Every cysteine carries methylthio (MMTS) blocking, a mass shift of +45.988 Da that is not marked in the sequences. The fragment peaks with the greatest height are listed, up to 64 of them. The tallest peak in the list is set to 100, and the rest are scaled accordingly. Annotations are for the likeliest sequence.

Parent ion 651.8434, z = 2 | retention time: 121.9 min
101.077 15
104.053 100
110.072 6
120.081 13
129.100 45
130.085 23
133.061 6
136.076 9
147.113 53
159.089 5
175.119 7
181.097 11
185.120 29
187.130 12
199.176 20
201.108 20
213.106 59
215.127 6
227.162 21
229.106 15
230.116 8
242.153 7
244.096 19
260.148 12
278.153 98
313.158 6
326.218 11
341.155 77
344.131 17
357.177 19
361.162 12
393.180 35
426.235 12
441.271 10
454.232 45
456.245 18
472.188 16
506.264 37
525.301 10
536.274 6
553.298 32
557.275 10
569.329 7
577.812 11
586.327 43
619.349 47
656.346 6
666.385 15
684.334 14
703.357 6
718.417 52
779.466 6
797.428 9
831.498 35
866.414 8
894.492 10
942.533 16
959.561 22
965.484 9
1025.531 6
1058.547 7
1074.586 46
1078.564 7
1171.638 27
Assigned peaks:
- imm. M, 104.053
- y2, 278.153
- y1, 147.113
- y6, 718.417
- y5, 619.349
- y9, 1074.586
- internal PDQL, 454.232
- y10 2+, 586.327
- y4, 506.264
- y3, 393.180
- y7, 831.498
- internal PDQLV, 553.298
- y10, 1171.638
- y1-NH3, 130.085
- y8, 959.561
- a2, 201.108
- internal DQL, 357.177
- internal DQLV, 456.245
- b3, 344.131
- y8-NH3, 942.533
- b4, 472.188
- internal PDQLVI, 666.385
- b6, 684.334
- y10-NH3 2+, 577.812
- internal VILD, 441.271
- b7, 797.428
- b9, 1025.531
- a6, 656.346
First choice: MPDQLVILDMK
Estimated confidence: 99%
Molecular formula: C57H99N13O17S2; Precursor error: -0.1 ppm; Matched intensity: 62%; Bonds covered: 10 of 10; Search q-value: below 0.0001; Measured neutral mass: 1301.672 Da; Stretches of unproven order: none

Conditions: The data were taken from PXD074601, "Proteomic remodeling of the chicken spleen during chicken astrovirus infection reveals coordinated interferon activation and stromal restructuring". The sample was obtained from Gallus gallus. Experimental condition: strain: specific-pathogen-free White Leghorn; material: spleen; time: 4 days post-infection. Digested with trypsin. The instrument in this experiment was Q Exactive.